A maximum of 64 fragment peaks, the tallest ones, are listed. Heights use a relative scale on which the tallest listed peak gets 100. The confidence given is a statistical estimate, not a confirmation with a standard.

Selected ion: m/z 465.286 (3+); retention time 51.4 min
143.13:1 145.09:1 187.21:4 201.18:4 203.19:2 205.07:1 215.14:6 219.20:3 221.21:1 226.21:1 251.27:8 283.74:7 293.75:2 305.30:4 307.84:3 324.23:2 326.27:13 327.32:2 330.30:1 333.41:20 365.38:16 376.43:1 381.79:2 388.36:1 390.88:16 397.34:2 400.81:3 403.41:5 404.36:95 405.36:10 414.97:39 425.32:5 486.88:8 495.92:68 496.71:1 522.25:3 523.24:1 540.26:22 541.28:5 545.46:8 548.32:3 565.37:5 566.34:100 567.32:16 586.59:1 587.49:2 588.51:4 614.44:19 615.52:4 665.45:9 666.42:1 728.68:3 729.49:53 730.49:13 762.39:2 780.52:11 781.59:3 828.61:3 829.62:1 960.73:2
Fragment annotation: y2 = 566.34, y2^2 = 283.74, y3 = 665.45, y3^2 = 333.41, y4 = 780.52, y4^2 = 390.88, y6^2 = 495.92, b1 = 404.36, b2^2 = 251.27, b3 = 614.44, b4 = 729.49, b4^2 = 365.38, b5 = 828.61, b5^2 = 414.97, y2-H2O = 548.32, y6-H2O^2 = 486.88, b1 M+1 = 405.36, y2 M+1 = 567.32, b3 M+1 = 615.52, y3 M+1 = 666.42, b4 M+1 = 730.49, y4 M+1 = 781.59, b5 M+1 = 829.62
Match: (itraq8)-VPIDVDK(itraq8) - 98%
Modified residues: an iTRAQ 8-plex tag on the N-terminus and an iTRAQ 8-plex tag on K7 | Formula: C49[13C]14H108N14[15N]2O18 | Share of listed intensity explained: 80% | Protein match: Nucleobindin-2 (Nucb2, Q9JI85) | Residues: 25-31 | Specificity: one end was not made by the enzyme | Residues whose order the peaks leave open: D6-K7

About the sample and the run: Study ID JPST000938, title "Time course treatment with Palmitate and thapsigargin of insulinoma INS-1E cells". This sample is of Rattus rattus origin. The enzyme used for digestion was trypsin. Tandem mass spectra were obtained on LTQ Orbitrap Velos by means of CID fragmentation. MS2 resolution: low (0.5 m/z tolerance).